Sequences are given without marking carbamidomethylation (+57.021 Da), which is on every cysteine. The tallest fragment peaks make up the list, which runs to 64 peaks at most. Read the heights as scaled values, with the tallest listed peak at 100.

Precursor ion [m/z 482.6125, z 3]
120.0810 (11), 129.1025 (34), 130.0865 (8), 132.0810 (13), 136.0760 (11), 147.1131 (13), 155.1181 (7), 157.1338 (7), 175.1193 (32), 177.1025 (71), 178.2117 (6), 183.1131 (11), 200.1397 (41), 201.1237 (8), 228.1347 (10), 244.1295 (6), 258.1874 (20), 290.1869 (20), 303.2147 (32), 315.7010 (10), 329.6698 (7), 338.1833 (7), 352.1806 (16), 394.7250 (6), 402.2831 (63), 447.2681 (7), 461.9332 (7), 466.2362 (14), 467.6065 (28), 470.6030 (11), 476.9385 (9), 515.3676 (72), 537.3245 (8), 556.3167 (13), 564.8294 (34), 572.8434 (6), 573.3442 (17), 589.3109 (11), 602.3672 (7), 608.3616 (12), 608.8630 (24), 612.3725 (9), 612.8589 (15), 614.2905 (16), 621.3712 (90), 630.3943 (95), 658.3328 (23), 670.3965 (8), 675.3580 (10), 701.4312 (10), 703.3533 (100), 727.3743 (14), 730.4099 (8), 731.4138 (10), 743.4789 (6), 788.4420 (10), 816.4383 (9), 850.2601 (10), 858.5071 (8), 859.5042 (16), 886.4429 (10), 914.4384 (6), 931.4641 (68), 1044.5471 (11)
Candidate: no confident match
Measured neutral mass: 1444.816 Da

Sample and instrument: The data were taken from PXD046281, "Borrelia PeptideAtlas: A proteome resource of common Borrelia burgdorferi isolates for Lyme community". organism=Borreliella burgdorferi. The sample: run type: fraction series; strain: B31-5A4; extract: total proteome, high pH reversed-phase fractionation; fraction: fraction 9.